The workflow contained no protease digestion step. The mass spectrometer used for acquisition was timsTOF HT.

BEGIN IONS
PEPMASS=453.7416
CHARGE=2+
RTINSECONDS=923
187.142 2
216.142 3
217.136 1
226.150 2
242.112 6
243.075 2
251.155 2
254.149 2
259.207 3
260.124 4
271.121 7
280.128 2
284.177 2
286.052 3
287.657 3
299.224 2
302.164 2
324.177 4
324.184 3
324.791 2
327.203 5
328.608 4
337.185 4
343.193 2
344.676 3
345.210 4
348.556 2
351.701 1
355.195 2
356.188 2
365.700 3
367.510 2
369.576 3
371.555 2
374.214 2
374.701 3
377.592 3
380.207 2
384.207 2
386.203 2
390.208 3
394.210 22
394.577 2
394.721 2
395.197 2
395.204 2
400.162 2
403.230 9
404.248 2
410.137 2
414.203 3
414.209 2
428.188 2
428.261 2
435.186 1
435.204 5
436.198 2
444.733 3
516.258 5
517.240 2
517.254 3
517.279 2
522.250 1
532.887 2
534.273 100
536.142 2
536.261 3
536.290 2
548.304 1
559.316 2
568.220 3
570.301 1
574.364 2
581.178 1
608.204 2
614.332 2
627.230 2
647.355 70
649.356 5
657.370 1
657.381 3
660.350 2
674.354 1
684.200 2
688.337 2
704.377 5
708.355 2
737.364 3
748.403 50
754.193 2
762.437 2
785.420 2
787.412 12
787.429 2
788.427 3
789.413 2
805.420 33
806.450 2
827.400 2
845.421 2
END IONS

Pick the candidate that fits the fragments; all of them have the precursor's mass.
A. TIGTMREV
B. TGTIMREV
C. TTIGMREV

TGTIMREV, listed as B.

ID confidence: almost certain, 99%
Interpreted peaks:
* 534.27 = y4
* 647.36 = y5
* 748.40 = y6
* 805.42 = y7
* 394.21 = y7-H2O++
* 787.41 = y7-H2O
* 403.23 = y3
* 242.11 = b3-H2O
* 516.26 = y4-H2O
* 260.12 = b3
* 374.70 = y6++
* 365.70 = y6-H2O++
* 324.18 = y5++
* 444.73 = precursor-H2O++
* 395.20 = b7++
* 660.35 = b6
* 386.20 = y3-NH3
* 355.20 = b4-H2O
* 517.24 = y4-NH3